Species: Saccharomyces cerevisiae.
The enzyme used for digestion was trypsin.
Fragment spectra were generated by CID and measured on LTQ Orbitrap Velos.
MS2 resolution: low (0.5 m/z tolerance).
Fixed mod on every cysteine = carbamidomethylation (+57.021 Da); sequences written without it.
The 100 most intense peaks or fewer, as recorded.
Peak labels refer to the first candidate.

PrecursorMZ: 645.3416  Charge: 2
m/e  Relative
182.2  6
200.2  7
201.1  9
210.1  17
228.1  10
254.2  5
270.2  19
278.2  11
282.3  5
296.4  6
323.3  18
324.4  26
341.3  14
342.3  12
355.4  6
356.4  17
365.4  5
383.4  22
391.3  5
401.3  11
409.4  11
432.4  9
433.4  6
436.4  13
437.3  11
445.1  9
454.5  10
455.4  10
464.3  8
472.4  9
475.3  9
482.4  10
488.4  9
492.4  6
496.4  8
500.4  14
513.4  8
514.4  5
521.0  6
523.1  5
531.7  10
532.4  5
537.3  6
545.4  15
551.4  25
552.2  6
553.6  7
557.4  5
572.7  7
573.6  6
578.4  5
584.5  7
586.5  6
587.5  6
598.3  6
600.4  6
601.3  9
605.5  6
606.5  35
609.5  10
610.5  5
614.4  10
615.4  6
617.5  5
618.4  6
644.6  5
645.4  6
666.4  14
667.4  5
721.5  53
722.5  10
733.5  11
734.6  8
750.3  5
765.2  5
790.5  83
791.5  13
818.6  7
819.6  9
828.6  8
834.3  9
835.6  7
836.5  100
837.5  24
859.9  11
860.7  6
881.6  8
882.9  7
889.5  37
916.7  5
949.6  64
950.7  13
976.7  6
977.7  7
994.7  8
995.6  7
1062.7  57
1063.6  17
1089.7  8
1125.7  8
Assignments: 278.2: y2 +MK, 391.3: y3 +L, 492.4: y4 +T, 606.5: y5 +N, 721.5: y6 +D, 836.5: y7 +D, 949.6: y8 +L, 1062.7: y9 +L, 228.1: b2 +QV, 341.3: b3 +L, 454.5: b4 +L, 323.3: b3-H2O, 324.4: b3-NH3, 436.4: b4-H2O, 551.4: b5-H2O, 666.4: b6-H2O, 881.6: b8-H2O, 994.7: b9-H2O, 1125.7: b10-H2O, 200.2: a2, 475.3: y4-NH3 or y8++, 552.2: b5-H2O isotope, 722.5: y6 isotope, 837.5: y7 isotope, 950.7: y8 isotope, 1063.6: y9 isotope
Peptide: QVLLDDNTLMK [99%]
Calculated mass: 1288.6697 Da | Intensity explained: 45% | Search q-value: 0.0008 | Source protein: Uncharacterized protein YGR237C (YGR237C, P50089) | Residues: 619-629 | Neutral mass: 1288.669 Da